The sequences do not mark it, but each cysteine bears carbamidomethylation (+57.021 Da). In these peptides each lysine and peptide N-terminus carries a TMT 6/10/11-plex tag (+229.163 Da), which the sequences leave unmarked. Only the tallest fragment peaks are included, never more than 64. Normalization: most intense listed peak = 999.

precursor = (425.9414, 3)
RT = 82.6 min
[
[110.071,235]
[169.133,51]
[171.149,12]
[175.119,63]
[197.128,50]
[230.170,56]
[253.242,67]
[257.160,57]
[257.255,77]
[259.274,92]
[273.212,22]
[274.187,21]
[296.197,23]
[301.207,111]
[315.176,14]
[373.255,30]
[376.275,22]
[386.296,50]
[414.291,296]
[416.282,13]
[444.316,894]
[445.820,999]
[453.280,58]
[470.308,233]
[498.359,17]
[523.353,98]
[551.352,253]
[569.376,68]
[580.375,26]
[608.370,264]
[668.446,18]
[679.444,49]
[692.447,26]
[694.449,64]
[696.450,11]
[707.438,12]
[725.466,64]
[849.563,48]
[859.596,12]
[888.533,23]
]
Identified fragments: y1 +R 175.119, y2 +V 274.187, y3 +V 373.255, y4 +P 470.308, y5 +V 569.376, y6 +V 668.446, y7 +G 725.466, b1 +A 301.207, b2 +L 414.291, b3 +H 551.352, b4 +G 608.370, b5 +V 707.438, y2-NH3 257.160, y4-NH3 453.280, a1 273.212, a2 386.296, a3 523.353, a4 580.375, a5 679.444, int(VP-CO) 169.133, int(VP) 197.128, int(VVP) 296.197, Imm-H 110.071, intact tag 230.170
First choice: ALHGVVPVVR
Confidence in the match: 99%
Modifications: only the fixed ones
Molecular formula: C56[13C]4H103N16[15N]O13
Theoretical neutral mass: 1274.8026 Da
Precursor error: -0.2 ppm
Bond coverage: 9 of 9
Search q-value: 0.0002
From protein: Uncharacterized protein (MGAL_10B001640, A0A8B6D0V5)
Taxon: Mytilus galloprovincialis
Precursor neutral mass: 1274.802 Da
Order taken from the database: none

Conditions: Material from Mytilus galloprovincialis was analysed. Gill proteins extracted in urea/thiourea/CHAPS, pooled (4 gills), acetone-precipitated, reduced, alkylated, trypsin-digested, TMT6plex-labelled, high-pH reversed-phase fractionated (8 fractions); nanoLC-MS/MS on an LTQ Orbitrap Elite. Digested with trypsin. MS used: LTQ Orbitrap Elite.